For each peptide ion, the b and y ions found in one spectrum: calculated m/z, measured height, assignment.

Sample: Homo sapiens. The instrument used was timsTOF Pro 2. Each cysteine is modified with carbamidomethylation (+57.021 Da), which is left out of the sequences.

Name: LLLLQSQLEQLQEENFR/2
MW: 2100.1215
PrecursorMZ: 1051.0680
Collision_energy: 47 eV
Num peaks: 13
227.175 99 b2
565.273 62 y4
694.315 90 y5
822.374 91 y6
935.458 69 y7
1063.517 100 y8
1166.678 53 b10
1192.559 57 y9
1279.762 64 b11
1305.643 50 y10
1433.702 78 y11
1520.734 9 y12
1536.863 49 b13

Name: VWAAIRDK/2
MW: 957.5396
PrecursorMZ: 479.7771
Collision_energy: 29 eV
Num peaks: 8
286.155 20 b2
357.192 32 b3
428.229 25 b4
531.325 43 y4
602.362 52 y5
673.399 100 y6
697.414 43 b6
859.478 29 y7

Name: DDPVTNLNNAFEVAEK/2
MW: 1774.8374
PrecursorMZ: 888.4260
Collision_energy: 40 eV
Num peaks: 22
328.114 52 b3
347.193 100 y3
427.182 41 b4
446.261 54 y4
528.230 61 b5
575.304 29 y5
642.273 23 b6
722.372 27 y6
755.357 28 b7
793.409 30 y7
869.400 17 b8
907.452 33 y8
983.443 23 b9
1021.495 23 y9
1054.480 13 b10
1134.579 63 y10
1201.548 39 b11
1248.622 21 y11
1330.591 18 b12
1349.670 48 y12
1429.659 19 b13
1448.738 16 y13

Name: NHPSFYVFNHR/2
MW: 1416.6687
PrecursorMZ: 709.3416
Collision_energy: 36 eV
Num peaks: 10
252.109 100 b2
349.162 50 b3
573.289 54 y4
746.326 34 b6
835.421 56 y6
982.489 31 y7
992.462 55 b8
1069.521 83 y8
1106.505 52 b9
1166.574 32 y9

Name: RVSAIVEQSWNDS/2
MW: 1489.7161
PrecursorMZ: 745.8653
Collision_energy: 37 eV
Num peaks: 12
335.120 47 y3
414.246 51 b4
521.199 30 y4
527.330 52 b5
608.231 60 y5
626.398 100 b6
736.290 36 y6
755.441 52 b7
865.332 46 y7
883.500 66 b8
970.532 43 b9
1156.611 18 b10

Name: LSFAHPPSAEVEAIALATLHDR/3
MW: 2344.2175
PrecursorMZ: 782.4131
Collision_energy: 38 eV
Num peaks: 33
413.233 81 y7^2
419.229 39 b4
427.205 80 y3
448.751 80 y8^2
519.256 92 b10^2
540.289 65 y4
540.812 79 y10^2
556.288 68 b5
568.790 90 b11^2
605.333 55 y11^2
633.312 81 b12^2
641.337 67 y5
653.341 48 b6
654.867 73 y12^2
668.830 100 b13^2
712.374 99 y6
725.372 79 b14^2
750.393 37 b7
760.891 93 b15^2
825.458 86 y7
895.476 96 y17^2
896.495 84 y8
903.475 48 b18^2
964.005 31 y18^2
1009.579 75 y9
1037.505 41 b10
1080.616 30 y10
1086.060 60 b21^2
1136.573 36 b11
1265.616 51 b12
1308.727 12 y12
1336.653 95 b13
1633.858 33 b16

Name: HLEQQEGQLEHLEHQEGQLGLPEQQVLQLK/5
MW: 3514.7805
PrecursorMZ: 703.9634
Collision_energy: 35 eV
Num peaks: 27
251.150 24 b2
260.197 41 y2
380.193 41 b3
388.255 43 y3
428.766 50 y7^2
475.720 58 b8^2
501.340 100 y4
541.814 65 y9^2
600.408 50 y5
636.310 26 b5
665.313 41 b11^2
728.466 50 y6
765.353 48 b6
786.376 39 b13^2
822.374 12 b7
854.906 43 b14^2
856.525 34 y7
950.433 37 b8
985.568 22 y8
1011.967 19 b17^2
1037.550 32 y18^2
1063.517 16 b9
1075.996 36 b18^2
1082.620 34 y9
1094.092 48 y19^2
1161.049 54 b20^2
1217.591 8 b21^2

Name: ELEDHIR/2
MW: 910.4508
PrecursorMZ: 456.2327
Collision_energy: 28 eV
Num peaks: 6
288.203 50 y2
425.262 54 y3
487.203 48 b4
540.289 89 y4
669.331 100 y5
782.416 35 y6